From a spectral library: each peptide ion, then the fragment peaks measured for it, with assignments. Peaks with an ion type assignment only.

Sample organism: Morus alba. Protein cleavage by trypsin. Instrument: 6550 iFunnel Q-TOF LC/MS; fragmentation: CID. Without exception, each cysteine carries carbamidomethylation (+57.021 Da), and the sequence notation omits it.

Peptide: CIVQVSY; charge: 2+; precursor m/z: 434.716
60.0432 = 43 <S immonium>
72.0800 = 100 <V immonium>
84.0444 = 11 <Q-NH3 immonium>
86.0961 = 16 <L/I immonium>
182.0812 = 73 <y1+>
246.1257 = 12 <a2+>
251.1043 = 22 <y2-H2O+>
269.1130 = 61 <y2+>
274.1167 = 31 <b2+>
373.1913 = 19 <b3+>
501.2478 = 29 <b4+>
577.2899 = 13 <y5-H2O+>
595.3145 = 14 <y5+>
600.3159 = 33 <b5+>
669.3447 = 22 <b6-H2O+>
687.3514 = 35 <b6+>
Match confidence: 0.90